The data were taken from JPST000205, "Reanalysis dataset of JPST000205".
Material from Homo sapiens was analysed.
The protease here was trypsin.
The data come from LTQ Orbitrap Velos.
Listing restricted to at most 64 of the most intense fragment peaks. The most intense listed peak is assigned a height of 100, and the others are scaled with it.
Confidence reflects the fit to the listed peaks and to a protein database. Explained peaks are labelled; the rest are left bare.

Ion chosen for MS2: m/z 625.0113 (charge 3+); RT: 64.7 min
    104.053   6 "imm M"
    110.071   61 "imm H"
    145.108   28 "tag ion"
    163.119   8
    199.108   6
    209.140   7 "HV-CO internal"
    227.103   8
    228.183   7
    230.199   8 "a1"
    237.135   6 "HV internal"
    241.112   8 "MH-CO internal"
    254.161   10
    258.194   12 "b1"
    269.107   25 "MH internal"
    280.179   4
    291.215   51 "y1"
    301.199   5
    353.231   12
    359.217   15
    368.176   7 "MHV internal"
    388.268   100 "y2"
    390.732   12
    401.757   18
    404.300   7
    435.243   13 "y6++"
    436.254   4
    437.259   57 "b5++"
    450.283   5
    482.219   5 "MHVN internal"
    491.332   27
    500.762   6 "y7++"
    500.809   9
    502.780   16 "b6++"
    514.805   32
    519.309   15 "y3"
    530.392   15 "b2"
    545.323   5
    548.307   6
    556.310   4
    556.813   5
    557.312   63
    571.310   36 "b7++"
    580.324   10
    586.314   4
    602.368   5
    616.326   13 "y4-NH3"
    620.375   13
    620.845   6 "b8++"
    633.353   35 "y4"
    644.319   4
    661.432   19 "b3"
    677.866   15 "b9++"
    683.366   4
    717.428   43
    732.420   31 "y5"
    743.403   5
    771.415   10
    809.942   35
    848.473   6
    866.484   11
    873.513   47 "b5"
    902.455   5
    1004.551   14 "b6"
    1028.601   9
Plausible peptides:
* [iTRAQ4plex]-LK[iTRAQ4plex]MPDMHVNMPK[iTRAQ4plex]	very high
Modified residues: an iTRAQ 4-plex tag on the N-terminus, an iTRAQ 4-plex tag on K2 and an iTRAQ 4-plex tag on K12; Monoisotopic mass: 1872.0149 Da; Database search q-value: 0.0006; Residues the ladder does not order: P4-D5